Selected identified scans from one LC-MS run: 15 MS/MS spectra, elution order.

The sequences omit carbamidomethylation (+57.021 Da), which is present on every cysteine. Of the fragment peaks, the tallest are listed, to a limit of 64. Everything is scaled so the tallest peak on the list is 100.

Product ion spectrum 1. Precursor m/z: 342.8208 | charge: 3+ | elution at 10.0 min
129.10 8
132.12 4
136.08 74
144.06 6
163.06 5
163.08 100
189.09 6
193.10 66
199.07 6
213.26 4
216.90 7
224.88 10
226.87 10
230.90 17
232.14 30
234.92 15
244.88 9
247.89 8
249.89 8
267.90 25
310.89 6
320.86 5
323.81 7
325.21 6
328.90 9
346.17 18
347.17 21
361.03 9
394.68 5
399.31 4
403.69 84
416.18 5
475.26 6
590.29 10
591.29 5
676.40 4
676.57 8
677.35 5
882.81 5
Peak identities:
232.14  y2+
347.17  y3+
475.26  y4+
590.29  y5+
346.17  y6++
403.69  y7++
323.81  y8+++
394.68  y7-H2O++
193.10  a2+
136.08  immonium Y
Possible peptides:
1. GYDTDKDGR 0.99
Mods: none
Chemical formula: C41H63N13O18
Bonds covered: 7 of 8
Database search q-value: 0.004
Protein match: Calcium-binding protein A (cbpA, P42529)
Protein positions: 91-99

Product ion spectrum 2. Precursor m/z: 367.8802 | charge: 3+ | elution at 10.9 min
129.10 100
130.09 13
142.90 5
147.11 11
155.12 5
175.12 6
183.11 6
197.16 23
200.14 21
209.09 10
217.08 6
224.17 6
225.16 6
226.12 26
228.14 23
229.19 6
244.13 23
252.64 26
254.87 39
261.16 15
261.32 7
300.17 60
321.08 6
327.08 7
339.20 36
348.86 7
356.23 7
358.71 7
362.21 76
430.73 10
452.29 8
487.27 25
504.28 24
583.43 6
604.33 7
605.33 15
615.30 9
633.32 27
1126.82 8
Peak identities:
147.11  y1+
261.16  y2+
504.28  y4+
252.64  y4++
633.32  y5+
430.73  y7++
487.27  y8++
356.23  b3+
129.10  y1-H2O+
130.09  y1-NH3+
244.13  y2-NH3+
615.30  y5-H2O+
224.17  b2-H2O+
225.16  b2-NH3+
339.20  b3-NH3+
452.29  b4-NH3+
362.21  precursor-NH3+++
200.14  IN-CO internal
228.14  IN internal
Possible peptides:
1. KINIEDKNK 0.99
Mods: none
Chemical formula: C47H84N14O16
Bonds covered: 7 of 8
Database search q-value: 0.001
Protein match: Small ribosomal subunit protein eS6 (rps6, Q54UU3)
Protein positions: 15-23

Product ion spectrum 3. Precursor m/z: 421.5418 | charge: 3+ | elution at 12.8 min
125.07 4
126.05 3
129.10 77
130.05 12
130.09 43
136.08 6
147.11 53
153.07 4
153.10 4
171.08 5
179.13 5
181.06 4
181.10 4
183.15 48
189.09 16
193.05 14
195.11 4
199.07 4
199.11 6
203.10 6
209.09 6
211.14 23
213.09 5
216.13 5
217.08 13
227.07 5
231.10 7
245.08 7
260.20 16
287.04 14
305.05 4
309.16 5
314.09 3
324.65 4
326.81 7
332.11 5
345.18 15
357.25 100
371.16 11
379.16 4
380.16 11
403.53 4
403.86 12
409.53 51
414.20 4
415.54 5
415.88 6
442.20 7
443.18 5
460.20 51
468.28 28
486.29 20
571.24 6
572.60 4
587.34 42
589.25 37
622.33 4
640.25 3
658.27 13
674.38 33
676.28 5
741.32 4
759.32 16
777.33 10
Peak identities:
147.11  y1+
260.20  y2+
357.25  y3+
179.13  y3++
486.29  y4+
587.34  y5+
674.38  y6+
216.13  b2+
345.18  b3+
460.20  b4+
589.25  b5+
676.28  b6+
777.33  b7+
129.10  y1-H2O+
130.09  y1-NH3+
468.28  y4-H2O+
199.11  b2-NH3+
442.20  b4-H2O+
571.24  b5-H2O+
658.27  b6-H2O+
759.32  b7-H2O+
380.16  b7-H2O++
415.54  precursor-H2O+++
171.08  ST-H2O internal
183.15  PI-CO internal
189.09  ST internal
199.07  SE-H2O internal
203.10  TE-CO internal
211.14  PI internal
213.09  TE-H2O internal
217.08  SE internal
227.07  ED-H2O internal
231.10  TE internal
245.08  ED internal
332.11  SED internal
415.88  precursor-H2O+++ M+1
Possible peptides:
1. KSEDESTEPIK 0.99
Mods: none
Chemical formula: C52H87N13O23
Bonds covered: 9 of 10
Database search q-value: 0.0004
Protein match: Nuclear pore complex protein DDB_G0274915 (DDB_G0274915, Q555D2)
Protein positions: 484-494

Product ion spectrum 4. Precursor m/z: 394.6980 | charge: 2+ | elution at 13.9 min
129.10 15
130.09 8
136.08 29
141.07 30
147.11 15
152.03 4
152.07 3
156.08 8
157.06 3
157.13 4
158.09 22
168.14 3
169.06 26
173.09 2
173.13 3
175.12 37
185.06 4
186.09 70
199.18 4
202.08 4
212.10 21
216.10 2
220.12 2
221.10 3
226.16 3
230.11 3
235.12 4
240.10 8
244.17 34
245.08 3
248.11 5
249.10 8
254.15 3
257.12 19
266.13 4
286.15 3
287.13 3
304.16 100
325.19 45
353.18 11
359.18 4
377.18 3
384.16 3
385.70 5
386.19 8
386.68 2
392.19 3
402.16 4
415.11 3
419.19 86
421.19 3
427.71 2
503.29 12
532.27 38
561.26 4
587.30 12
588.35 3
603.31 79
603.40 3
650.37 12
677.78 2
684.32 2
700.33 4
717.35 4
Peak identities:
175.12  y1+
304.16  y2+
419.19  y3+
532.27  y4+
603.31  y5+
717.35  y6+
359.18  y6++
186.09  b2+
257.12  b3+
286.15  y2-H2O+
287.13  y2-NH3+
402.16  y3-NH3+
700.33  y6-NH3+
169.06  b2-NH3+
240.10  b3-NH3+
353.18  b4-NH3+
158.09  a2+
385.70  precursor-H2O++
386.19  precursor-NH3++
245.08  DE internal
Possible peptides:
1. ANALDER 0.99
Mods: none
Chemical formula: C31H53N11O13
Bonds covered: 6 of 6
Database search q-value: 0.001
Protein match: RNA-binding region RNP-1 domain-containing protein (DDB_G0291155, Q54F26)
Protein positions: 202-208

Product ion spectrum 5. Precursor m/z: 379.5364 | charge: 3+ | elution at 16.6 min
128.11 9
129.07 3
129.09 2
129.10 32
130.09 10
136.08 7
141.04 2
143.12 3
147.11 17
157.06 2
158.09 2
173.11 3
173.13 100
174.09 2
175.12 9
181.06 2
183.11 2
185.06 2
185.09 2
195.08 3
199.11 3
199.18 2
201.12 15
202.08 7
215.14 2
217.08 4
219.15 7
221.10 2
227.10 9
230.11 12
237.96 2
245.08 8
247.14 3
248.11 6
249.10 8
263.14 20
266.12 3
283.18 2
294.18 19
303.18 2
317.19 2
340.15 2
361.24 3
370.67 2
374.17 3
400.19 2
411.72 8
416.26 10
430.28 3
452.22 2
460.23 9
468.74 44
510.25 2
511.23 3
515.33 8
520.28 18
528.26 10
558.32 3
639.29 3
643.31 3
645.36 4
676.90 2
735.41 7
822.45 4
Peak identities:
147.11  y1+
294.18  y2+
520.28  y4+
735.41  y6+
411.72  y7++
468.74  y8++
201.12  b2+
129.10  y1-H2O+
130.09  y1-NH3+
460.23  y8-NH3++
183.11  b2-H2O+
173.13  a2+
174.09  NS-CO internal
199.11  PE-CO internal
202.08  NS internal
227.10  PE internal
374.17  PEF internal
Possible peptides:
1. SINSSKPEFK 0.99
Mods: none
Chemical formula: C50H81N13O17
Bonds covered: 6 of 9
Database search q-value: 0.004
Protein match: Uncharacterized protein DDB_G0284459 (DDB_G0284459, Q54PM6)
Protein positions: 592-601

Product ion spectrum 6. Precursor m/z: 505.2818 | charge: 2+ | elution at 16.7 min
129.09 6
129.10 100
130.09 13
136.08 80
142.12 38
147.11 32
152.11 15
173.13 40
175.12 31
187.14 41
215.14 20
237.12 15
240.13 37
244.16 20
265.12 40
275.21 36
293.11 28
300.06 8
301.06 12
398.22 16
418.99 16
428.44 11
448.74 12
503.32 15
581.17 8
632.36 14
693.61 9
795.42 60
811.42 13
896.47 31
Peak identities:
147.11  y1+
275.21  y2+
503.32  y4+
632.36  y5+
795.42  y6+
398.22  y6++
896.47  y7+
448.74  y7++
215.14  b2+
129.10  y1-H2O+
130.09  y1-NH3+
187.14  a2+
237.12  TY-CO internal
265.12  TY internal
293.11  YE internal
136.08  immonium Y
Possible peptides:
1. LTYEVEKK 0.99
Mods: none
Chemical formula: C46H76N10O15
Bonds covered: 6 of 7
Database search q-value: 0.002
Protein match: Small ribosomal subunit protein eS7 (rps7, Q54I41)
Protein positions: 77-84

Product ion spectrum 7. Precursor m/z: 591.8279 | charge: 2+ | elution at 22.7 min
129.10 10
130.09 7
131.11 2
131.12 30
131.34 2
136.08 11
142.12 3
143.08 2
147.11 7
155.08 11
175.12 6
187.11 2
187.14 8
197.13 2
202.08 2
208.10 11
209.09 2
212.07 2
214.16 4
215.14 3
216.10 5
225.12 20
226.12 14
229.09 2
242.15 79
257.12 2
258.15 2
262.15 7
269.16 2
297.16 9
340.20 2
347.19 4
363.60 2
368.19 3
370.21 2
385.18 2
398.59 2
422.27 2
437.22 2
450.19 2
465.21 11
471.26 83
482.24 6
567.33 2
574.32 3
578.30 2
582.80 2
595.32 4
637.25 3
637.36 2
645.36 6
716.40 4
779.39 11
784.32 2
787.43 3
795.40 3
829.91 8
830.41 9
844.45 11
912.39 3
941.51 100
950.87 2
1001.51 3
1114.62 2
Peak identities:
147.11  y1+
347.19  y3+
574.32  y5+
645.36  y6+
716.40  y7+
787.43  y8+
844.45  y9+
941.51  y10+
471.26  y10++
242.15  b2+
129.10  y1-H2O+
130.09  y1-NH3+
258.15  y2-H2O+
225.12  b2-NH3+
214.16  a2+
143.08  AA internal
155.08  PG internal
226.12  QP internal
257.12  AAN internal
297.16  PGAA internal
368.19  PGAAA internal
370.21  AANI internal
482.24  PGAAAN internal
Possible peptides:
1. LQPGAAANIAEK 0.99
Mods: none
Chemical formula: C51H87N15O17
Bonds covered: 8 of 11
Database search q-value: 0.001
Protein match: Profilin-2 (proB, P26200)
Protein positions: 103-114

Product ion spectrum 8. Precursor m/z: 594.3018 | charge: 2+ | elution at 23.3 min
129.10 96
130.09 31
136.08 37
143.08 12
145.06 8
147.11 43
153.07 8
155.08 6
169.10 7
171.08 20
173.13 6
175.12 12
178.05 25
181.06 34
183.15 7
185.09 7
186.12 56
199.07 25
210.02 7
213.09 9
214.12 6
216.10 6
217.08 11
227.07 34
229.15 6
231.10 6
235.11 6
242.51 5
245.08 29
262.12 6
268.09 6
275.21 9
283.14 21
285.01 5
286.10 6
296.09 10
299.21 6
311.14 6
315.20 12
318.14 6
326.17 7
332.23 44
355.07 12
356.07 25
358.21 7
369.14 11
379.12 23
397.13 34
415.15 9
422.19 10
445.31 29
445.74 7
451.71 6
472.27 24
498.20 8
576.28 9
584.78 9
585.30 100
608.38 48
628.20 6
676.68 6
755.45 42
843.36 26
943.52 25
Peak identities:
147.11  y1+
275.21  y2+
332.23  y3+
445.31  y4+
608.38  y5+
755.45  y6+
943.52  y8+
472.27  y8++
245.08  b2+
129.10  y1-H2O+
130.09  y1-NH3+
315.20  y3-NH3+
227.07  b2-H2O+
415.15  b4-H2O+
217.08  a2+
585.30  precursor-H2O++
186.12  GK internal
283.14  FY-CO internal
299.21  LGK internal
311.14  FY internal
136.08  immonium Y
Possible peptides:
1. EDSTFYLGKK 0.99
Mods: none
Chemical formula: C54H82N12O18
Bonds covered: 7 of 9
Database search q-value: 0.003
Protein match: Large ribosomal subunit protein eL33 (rpl35a, Q55BN7)
Protein positions: 36-45

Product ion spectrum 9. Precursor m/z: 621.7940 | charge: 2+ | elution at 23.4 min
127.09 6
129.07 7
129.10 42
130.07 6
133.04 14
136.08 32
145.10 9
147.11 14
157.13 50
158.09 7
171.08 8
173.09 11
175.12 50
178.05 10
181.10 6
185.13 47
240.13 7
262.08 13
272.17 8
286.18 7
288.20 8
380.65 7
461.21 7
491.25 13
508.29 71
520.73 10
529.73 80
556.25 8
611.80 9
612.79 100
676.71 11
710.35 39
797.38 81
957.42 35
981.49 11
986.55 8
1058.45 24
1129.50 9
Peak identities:
175.12  y1+
288.20  y2+
508.29  y4+
710.35  y6+
797.38  y7+
957.42  y8+
1058.45  y9+
529.73  y9++
1129.50  y10+
185.13  b2+
286.18  b3+
158.09  y1-NH3+
520.73  y9-H2O++
556.25  y10-H2O++
157.13  a2+
612.79  precursor-H2O++
145.10  AT-CO internal
173.09  AT internal
262.08  TC internal
133.04  immonium C(cam)
136.08  immonium Y
Possible peptides:
1. LATCSSDGYIR 0.99
Mods: only the fixed ones
Chemical formula: C51H83N15O19S
Bonds covered: 8 of 10
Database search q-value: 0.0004
Protein match: Uncharacterized protein (DDB_G0277257, Q86K39)
Protein positions: 125-135

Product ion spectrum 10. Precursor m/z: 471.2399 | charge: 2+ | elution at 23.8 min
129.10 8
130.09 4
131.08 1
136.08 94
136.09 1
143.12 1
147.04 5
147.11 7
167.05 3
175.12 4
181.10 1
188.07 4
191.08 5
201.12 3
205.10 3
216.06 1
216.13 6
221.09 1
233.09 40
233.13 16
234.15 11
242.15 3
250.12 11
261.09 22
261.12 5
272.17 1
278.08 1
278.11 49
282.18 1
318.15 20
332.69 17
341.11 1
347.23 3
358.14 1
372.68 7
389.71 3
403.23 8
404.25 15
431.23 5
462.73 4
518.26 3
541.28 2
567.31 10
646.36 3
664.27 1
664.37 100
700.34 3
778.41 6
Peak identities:
147.11  y1+
234.15  y2+
347.23  y3+
404.25  y4+
567.31  y5+
664.37  y6+
332.69  y6++
778.41  y7+
389.71  y7++
278.11  b2+
129.10  y1-H2O+
130.09  y1-NH3+
216.13  y2-H2O+
646.36  y6-H2O+
261.09  b2-NH3+
358.14  b3-NH3+
250.12  a2+
462.73  precursor-NH3++
201.12  LS internal
221.09  YG internal
233.13  PY-CO internal
261.12  PY internal
318.15  PYG internal
431.23  PYGL internal
518.26  PYGLS internal
136.08  immonium Y
Possible peptides:
1. YNPYGLSK 0.99
Mods: none
Chemical formula: C44H64N10O13
Bonds covered: 7 of 7
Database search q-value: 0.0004
Protein match: Nuclear pore complex protein DDB_G0274915 (DDB_G0274915, Q555D2)
Protein positions: 442-449

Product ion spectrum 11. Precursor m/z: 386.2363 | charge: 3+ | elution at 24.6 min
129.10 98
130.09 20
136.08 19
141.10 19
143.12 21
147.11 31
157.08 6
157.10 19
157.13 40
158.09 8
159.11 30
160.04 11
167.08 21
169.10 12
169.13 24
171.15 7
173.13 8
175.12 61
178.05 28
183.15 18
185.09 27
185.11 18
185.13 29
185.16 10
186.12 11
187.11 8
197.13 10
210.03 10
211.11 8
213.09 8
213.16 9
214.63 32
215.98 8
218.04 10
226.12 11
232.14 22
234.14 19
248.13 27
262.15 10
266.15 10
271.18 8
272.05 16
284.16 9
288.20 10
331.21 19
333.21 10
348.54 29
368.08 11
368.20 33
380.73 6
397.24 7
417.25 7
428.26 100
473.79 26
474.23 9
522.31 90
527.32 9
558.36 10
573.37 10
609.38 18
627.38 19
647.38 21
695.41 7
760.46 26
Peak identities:
147.11  y1+
234.14  y2+
333.21  y3+
647.38  y6+
760.46  y7+
380.73  y7++
473.79  y9++
522.31  y10++
348.54  y10+++
397.24  b4+
129.10  y1-H2O+
130.09  y1-NH3+
183.15  a2+
266.15  PSV-H2O internal
284.16  PSV internal
Possible peptides:
1. IPSVIADKVSK 0.99
Mods: none
Chemical formula: C52H93N13O16
Bonds covered: 7 of 10
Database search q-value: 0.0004
Protein match: Uncharacterized protein (DDB_G0274407, Q86KA1)
Protein positions: 152-162

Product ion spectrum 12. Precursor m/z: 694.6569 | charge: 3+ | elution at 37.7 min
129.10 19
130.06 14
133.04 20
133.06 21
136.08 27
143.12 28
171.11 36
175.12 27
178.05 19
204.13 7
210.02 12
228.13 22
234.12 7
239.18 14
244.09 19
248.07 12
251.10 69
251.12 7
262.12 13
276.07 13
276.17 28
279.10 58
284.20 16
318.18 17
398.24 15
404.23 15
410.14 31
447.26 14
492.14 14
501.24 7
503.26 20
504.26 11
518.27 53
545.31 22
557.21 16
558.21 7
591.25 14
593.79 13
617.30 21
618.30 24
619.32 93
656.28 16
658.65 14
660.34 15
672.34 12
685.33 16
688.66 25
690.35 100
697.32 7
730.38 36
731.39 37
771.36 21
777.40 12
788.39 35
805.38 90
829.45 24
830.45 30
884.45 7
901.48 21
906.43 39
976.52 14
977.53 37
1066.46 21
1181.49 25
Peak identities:
175.12  y1+
276.17  y2+
404.23  y3+
518.27  y4+
619.32  y5+
690.35  y6+
805.38  y7+
906.43  y8+
1066.46  y9+
1181.49  y10+
591.25  y10++
171.11  b2+
284.20  b3+
398.24  b4+
545.31  b5+
660.34  b6+
788.39  b7+
901.48  b8+
501.24  y4-NH3+
672.34  y6-H2O+
771.36  b7-NH3+
884.45  b8-NH3+
143.12  a2+
688.66  precursor-H2O+++
228.13  LN internal
234.12  NF-CO internal
244.09  DQ internal
248.07  DC-CO internal
262.12  NF internal
276.07  DC internal
492.14  DCTD internal
133.04  immonium C(cam)
Possible peptides:
1. VALNFDQIDCTDATNQTR 0.99
Mods: only the fixed ones
Chemical formula: C85H136N26O33S
Bonds covered: 16 of 17
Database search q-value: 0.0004

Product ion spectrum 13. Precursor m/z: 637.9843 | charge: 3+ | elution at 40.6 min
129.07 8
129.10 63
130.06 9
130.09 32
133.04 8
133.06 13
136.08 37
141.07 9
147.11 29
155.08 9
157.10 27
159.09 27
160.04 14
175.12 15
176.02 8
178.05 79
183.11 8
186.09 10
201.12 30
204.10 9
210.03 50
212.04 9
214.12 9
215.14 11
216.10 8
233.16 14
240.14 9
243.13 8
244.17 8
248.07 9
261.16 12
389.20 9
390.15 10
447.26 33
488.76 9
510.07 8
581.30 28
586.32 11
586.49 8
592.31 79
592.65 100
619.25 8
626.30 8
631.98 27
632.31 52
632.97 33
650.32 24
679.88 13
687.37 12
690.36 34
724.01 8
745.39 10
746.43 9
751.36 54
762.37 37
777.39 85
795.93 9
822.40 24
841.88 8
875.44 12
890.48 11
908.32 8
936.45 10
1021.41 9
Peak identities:
147.11  y1+
650.32  y5+
751.36  y6+
822.40  y7+
936.45  y8+
762.37  b6+
875.44  b7+
488.76  b8++
581.30  b10++
129.10  y1-H2O+
130.09  y1-NH3+
586.32  y5-CH4SO+
687.37  y6-CH4SO+
240.14  b2-H2O+
631.98  precursor-H2O+++
632.31  precursor-NH3+++
Possible peptides:
1. KEFLEDLTNATNEM[+15.9949]IK 0.90
Mods: oxidation on M14
Chemical formula: C82H134N20O30S
Bonds covered: 7 of 15
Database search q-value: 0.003
Protein match: Calcium-binding protein 4a (cbpD1, Q54RF4)
Protein positions: 5-20

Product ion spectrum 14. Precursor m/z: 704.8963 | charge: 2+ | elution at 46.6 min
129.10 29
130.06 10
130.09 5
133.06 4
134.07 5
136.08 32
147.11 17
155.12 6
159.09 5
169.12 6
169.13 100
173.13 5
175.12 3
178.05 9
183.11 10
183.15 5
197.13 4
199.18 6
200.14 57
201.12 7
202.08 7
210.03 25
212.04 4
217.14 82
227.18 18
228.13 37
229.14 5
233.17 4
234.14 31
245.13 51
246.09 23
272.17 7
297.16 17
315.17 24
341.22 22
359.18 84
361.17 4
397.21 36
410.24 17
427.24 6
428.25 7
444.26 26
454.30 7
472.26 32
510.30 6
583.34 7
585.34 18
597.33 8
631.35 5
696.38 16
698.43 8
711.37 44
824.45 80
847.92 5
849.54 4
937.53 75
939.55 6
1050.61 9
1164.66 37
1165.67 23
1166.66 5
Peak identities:
147.11  y1+
234.14  y2+
397.21  y3+
510.30  y4+
597.33  y5+
711.37  y6+
824.45  y7+
937.53  y8+
1050.61  y9+
1164.66  y10+
245.13  b2+
359.18  b3+
472.26  b4+
585.34  b5+
698.43  b6+
129.10  y1-H2O+
130.09  y1-NH3+
217.14  a2+
444.26  a4+
696.38  precursor-NH3++
173.13  SL-CO internal
183.11  SL-H2O internal
199.18  II-CO internal
200.14  NI-CO internal
201.12  SL internal
202.08  NS internal
227.18  II internal
228.13  NI internal
246.09  MN internal
297.16  INS-H2O internal
315.17  INS internal
341.22  NII internal
428.25  IINS internal
454.30  NIII internal
136.08  immonium Y
229.14  NI internal M+1
Possible peptides:
1. LMNIIINSLYSK 0.99
Mods: none
Chemical formula: C64H109N15O18S
Bonds covered: 10 of 11
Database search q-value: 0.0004
Protein match: Endoplasmin homolog (grp94, Q9NKX1)
Protein positions: 61-72

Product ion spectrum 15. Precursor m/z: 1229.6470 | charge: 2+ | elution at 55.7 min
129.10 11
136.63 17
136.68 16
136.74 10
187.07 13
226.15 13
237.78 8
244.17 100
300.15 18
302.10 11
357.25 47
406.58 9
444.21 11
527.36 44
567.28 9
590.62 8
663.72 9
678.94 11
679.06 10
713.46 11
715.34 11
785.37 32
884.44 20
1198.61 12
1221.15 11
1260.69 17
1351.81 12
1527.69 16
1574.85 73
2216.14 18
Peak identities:
244.17  y2+
357.25  y3+
527.36  y5+
713.46  y7+
1260.69  y12+
1574.85  y16+
300.15  b3+
785.37  b8+
884.44  b9+
1198.61  b13+
129.10  y1-H2O+
226.15  y2-H2O+
567.28  b6-H2O+
1221.15  precursor-NH3++
187.07  AD internal
302.10  DEG internal
Possible peptides:
1. LADEGVEAVGSGISNFAQSVGIIPK 0.90
Mods: none
Chemical formula: C108H176N28O37
Bonds covered: 8 of 24
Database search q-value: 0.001
Protein match: Uncharacterized protein DDB_G0290685 (DDB_G0290685, Q54G14)
Protein positions: 362-386

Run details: The sample originates from Dictyostelium discoideum. Conditions of this sample: strain: AX3; genotype: wild type; treatment: immunoprecipitation with anti-O-Ser-fucose antibody; extract: anti-FOS immunoprecipitate. For digestion, trypsin was used. Fragmentation by HCD; spectra measured on Q Exactive Plus.